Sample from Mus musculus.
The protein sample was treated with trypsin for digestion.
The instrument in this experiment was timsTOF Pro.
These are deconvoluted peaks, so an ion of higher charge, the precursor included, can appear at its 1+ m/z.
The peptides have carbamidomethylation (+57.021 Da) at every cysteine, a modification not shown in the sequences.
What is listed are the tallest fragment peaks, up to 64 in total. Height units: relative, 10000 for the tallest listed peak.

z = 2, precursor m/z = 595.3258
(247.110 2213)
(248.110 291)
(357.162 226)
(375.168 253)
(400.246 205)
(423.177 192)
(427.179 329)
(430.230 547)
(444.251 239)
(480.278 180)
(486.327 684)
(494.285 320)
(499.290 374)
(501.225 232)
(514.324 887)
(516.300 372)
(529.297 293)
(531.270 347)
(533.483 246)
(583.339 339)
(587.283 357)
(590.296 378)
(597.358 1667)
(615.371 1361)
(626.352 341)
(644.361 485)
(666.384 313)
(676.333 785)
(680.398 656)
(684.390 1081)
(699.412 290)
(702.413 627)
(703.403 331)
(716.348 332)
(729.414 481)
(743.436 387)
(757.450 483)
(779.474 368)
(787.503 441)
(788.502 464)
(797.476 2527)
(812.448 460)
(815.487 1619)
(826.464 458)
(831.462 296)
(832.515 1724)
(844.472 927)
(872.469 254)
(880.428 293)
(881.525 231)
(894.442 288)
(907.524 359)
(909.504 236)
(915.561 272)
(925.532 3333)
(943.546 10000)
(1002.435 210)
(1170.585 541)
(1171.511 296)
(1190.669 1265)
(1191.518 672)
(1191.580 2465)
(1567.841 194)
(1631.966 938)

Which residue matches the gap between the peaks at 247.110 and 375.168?
Delta = 128.058; match: glutamine (Q) (residue mass 128.059).

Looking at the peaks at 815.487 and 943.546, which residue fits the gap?
The peaks are 128.059 apart, matching glutamine (Q) with residue mass 128.059.

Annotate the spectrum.
247.110 y2 +PM; 375.168 y3 +Q; 676.333 y6 +TSL; 514.324 b4; 615.371 b5 +T; 815.487 b7 +SL; 943.546 b8 +Q; 357.162 y3-H2O; 597.358 b5-H2O; 684.390 b6-H2O; 797.476 b7-H2O; 925.532 b8-H2O; 486.327 a4; 430.230 int TSLQ; 516.300 int SLK(hib)T

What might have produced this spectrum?
VSLK(hib)TSLQPM
Estimated probability: 0.90
Not ruled out: none

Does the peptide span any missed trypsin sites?
No site was missed.

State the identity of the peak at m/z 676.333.
m/z: 676.333 | Ion: y6 | Description: the last 6 residues (TSLQPM), charge 1+